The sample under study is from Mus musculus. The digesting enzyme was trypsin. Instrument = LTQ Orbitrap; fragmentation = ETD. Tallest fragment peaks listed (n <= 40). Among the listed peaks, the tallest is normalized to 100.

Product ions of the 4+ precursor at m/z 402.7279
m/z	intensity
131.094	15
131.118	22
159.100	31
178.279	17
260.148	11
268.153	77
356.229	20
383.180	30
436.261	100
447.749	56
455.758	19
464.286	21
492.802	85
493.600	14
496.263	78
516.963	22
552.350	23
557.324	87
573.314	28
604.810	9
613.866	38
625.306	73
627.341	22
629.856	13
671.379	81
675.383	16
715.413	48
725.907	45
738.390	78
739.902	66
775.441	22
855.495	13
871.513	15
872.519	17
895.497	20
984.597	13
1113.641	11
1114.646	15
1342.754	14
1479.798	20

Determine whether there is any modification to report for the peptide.
Modifications to report: none.

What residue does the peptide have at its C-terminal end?
Lysine, K.

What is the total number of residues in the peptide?
It contains 13 residues.

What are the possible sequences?
IQPVPYRLELDHK [near certain]

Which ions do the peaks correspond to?
436.261,c7++
557.324,c9++
492.802,c8++
671.379,c11++
738.390,z6
496.263,z4
268.153,z2
625.306,z5
739.902,c12++
447.749,z7++
715.413,c6
613.866,c10++
383.180,z3
552.350,c5
131.118,c1
627.341,z10++
895.497,z7+H
1479.798,z12+H
356.229,c3
1114.646,c9 M+1
871.513,c7
131.094,z1
984.597,c8
1113.641,c9